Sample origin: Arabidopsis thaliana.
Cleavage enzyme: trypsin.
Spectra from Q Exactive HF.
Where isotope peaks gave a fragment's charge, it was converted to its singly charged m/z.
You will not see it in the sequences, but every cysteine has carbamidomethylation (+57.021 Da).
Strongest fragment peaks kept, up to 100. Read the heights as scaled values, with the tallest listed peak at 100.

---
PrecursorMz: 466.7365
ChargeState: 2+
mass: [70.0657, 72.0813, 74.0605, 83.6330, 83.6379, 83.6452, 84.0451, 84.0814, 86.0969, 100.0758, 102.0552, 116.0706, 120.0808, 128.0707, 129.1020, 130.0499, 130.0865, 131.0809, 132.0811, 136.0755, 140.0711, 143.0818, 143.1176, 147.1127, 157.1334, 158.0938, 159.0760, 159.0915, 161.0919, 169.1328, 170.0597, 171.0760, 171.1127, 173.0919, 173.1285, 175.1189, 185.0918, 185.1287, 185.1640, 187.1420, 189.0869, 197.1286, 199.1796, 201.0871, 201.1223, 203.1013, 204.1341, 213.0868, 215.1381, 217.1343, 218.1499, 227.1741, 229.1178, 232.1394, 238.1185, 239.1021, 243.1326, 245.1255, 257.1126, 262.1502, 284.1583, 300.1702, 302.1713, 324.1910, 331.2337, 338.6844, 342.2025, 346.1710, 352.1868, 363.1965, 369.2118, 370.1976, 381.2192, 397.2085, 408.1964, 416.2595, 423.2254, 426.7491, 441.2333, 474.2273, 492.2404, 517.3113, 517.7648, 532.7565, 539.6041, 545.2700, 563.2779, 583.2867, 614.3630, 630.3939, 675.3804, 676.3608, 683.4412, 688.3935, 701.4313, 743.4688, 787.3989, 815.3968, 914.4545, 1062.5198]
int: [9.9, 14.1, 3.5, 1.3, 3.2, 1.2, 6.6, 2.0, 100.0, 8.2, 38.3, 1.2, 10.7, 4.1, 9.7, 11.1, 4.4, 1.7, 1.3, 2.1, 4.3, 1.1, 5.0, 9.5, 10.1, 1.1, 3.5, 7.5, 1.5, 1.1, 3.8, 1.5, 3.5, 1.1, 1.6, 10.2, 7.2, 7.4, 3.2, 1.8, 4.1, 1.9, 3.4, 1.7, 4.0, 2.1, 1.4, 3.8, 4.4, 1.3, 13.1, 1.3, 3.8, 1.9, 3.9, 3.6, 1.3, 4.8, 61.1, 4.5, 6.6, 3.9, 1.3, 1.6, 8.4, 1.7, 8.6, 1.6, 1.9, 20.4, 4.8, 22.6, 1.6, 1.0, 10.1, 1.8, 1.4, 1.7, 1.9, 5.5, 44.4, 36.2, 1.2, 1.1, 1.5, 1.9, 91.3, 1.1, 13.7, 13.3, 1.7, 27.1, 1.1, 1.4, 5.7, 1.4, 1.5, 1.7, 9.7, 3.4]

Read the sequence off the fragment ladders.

Precursor m/z = 466.7365, charge = 2+, neutral mass = 931.458 Da.

Reading the y ions from the C-terminus, with water plus a proton (19.018) as the start:
y1 175.1189: +156.1011 = R
y2 262.1502: +87.0313 = S
y3 363.1965: +101.0463 = T
y4 492.2404: +129.0439 = E
y5 563.2779: +71.0375 = A
y6 676.3608: +113.0829 = L/I
MH+ - last y ion: 256.10 = perhaps Q + Q

b series, N-terminal residue first, counted from a proton (1.007):
b1 128.0707: +127.0634 = V with the terminal +27.99
b2 257.1126: +129.0419 = E
b3 370.1976: +113.0850 = L/I
b4 441.2333: +71.0357 = A

The peptide matched here is [+27.9949]-VELAETSR; its mass is calculated as 931.461 Da. The steps do not tell L from I, so the letters chosen there are not shown by the ladders.

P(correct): 85%
Fragment ions: imm. L/I = 86.0969; y_5 = 563.2779; b_2 = 257.1126; y_4 = 492.2404; imm. E = 102.0552; y_6 = 676.3608; b_3 = 370.1976; y_3 = 363.1965; imm. V = 72.0813; y_1 = 175.1189; internal-LA-CO = 157.1334; a_3 = 342.2025; a_1 = 100.0758; internal-LA = 185.1287; imm. E-H2O = 84.0451; y_4-H2O = 474.2273; y_2-NH3 = 245.1255; y_2 = 262.1502; internal-EL-CO = 215.1381; b_1 = 128.0707; internal-TS = 189.0869; a_2 = 229.1178; b_2-H2O = 239.1021; imm. T = 74.0605; b_4 = 441.2333; b_3-H2O = 352.1868; y_5-H2O = 545.2700; y_6^2 = 338.6844; internal-AE = 201.0871; y_3-NH3 = 346.1710; internal-TS-CO = 161.0919; internal-TS-H2O = 171.0760; y_7-H2O = 787.3989; b_4-H2O = 423.2254; internal-EL = 243.1326; y_1-NH3 = 158.0938; internal-AE-CO = 173.0919